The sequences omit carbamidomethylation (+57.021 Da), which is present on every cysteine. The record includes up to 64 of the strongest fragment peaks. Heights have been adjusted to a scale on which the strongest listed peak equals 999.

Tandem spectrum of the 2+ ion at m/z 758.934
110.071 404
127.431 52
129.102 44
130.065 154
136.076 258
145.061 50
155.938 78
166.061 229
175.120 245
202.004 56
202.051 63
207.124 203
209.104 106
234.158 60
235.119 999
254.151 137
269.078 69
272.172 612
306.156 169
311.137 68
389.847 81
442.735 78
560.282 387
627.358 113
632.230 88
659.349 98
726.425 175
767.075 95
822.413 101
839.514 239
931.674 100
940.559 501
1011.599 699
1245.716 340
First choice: ASLPHATIVLNQPR
Est. probability: 99%
Alternative assignments: nothing close
Formula: C67H113N21O19
Calculated monoisotopic mass: 1515.8522 Da
Intensity explained: 64%
Bonds covered: 7 of 13
Measured neutral mass: 1515.853 Da
Order not fixed by the main ion series: A1-H5, L10-Q12
What each peak is: 110.071 [imm(H)]; 175.120 [y1]; 207.124 [internal PH-CO]; 209.104 [internal HA]; 235.119 [internal PH]; 254.151 [b3-H2O]; 272.172 [y2]; 306.156 [internal PHA]; 627.358 [y5]; 726.425 [y6]; 839.514 [y7]; 940.559 [y8]; 1011.599 [y9]

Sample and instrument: The specimen is from Synechococcus elongatus PCC 7942 = FACHB-805. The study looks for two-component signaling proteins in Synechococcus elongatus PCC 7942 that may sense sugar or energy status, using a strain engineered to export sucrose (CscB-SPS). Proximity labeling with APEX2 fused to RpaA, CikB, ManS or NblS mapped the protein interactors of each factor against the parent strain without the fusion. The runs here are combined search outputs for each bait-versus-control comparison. Recorded for this sample: strain: PCC 7942; material: cells; genotype: sucrose export strain (CscB-SPS); extract: streptavidin-enriched biotinylated proteins; comparison: RpaA-APEX2 bait versus parent strain without fusion. Protein digestion was performed with trypsin. The peptides were measured on Q Exactive. Fragment peaks have been charge-reduced to 1+ wherever their charge could be determined.